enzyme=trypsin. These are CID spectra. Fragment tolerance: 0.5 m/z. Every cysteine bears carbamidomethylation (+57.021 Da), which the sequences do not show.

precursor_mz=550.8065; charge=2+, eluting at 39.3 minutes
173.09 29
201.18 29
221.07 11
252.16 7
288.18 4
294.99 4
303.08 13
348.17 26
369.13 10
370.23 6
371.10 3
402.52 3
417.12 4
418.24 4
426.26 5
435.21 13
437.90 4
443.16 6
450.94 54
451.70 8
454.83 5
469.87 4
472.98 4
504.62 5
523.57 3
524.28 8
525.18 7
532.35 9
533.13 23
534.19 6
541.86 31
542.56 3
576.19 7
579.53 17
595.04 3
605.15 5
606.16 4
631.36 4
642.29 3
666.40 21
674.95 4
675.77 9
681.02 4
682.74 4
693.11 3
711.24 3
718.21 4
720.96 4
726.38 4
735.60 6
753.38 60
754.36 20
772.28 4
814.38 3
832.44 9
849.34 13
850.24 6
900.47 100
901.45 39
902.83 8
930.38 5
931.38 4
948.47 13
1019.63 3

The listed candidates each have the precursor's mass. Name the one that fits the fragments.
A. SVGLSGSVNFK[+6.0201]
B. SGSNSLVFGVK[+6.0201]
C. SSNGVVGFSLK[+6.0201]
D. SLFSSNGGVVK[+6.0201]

Choose D, SLFSSNGGVVK[+6.0201].

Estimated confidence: 0.99
Annotation:
173.09,a2
201.18,b2
252.16,y2
348.17,b3
417.12,b4-H2O
435.21,b4
450.94,y9++
541.86,p-H2O++
579.53,y6
666.40,y7
753.38,y8
754.36,y8 isotope
832.44,b9-NH3
849.34,b9
850.24,b9 isotope
900.47,y9
901.45,y9 isotope
930.38,b10-H2O
948.47,b10